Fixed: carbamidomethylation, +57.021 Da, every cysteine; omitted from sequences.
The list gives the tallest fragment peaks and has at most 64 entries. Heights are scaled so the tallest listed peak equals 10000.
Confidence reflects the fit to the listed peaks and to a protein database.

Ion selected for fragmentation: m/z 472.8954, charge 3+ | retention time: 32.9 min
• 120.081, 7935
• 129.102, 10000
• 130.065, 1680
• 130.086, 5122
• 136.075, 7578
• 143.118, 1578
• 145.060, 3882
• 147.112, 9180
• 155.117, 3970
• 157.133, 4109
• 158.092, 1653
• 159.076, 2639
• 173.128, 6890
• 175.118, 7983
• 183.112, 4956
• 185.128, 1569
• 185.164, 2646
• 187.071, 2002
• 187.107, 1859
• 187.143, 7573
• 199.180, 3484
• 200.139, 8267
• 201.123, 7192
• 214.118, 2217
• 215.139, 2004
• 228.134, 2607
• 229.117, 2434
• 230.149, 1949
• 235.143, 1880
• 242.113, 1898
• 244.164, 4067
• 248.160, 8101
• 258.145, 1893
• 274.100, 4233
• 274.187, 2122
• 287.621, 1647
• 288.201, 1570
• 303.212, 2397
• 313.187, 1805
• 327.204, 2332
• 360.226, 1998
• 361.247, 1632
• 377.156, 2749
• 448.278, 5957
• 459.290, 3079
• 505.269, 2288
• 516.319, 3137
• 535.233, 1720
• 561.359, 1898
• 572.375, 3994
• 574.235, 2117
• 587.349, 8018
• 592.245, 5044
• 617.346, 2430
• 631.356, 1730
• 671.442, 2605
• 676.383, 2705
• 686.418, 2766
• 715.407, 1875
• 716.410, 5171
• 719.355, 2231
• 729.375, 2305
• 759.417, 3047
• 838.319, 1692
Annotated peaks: {"y1-H2O": 129.102, "y1": 147.112, "y2": 248.160, "y4": 448.278, "y1-NH3": 130.086, "b5-H2O": 592.245, "b3-H2O": 377.156, "y6": 676.383, "y2-H2O": 230.149, "y5": 561.359, "b7-H2O": 838.319, "y3": 361.247}
Ranked matches:
#1 EQHQSMDISLTK [99%]
Modified residues: none | Formula: C58H97N17O22S | Theoretical neutral mass: 1415.6715 Da | Precursor mass error: -5.0 ppm | Matched intensity: 24% | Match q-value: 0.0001

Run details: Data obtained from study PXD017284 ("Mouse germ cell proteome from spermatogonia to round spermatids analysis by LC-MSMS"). Taxon: Mus musculus. The sample: material: male germ cells; fraction: fraction 1. Cleaved with trypsin. Instrument: Q Exactive HF; fragmentation: HCD.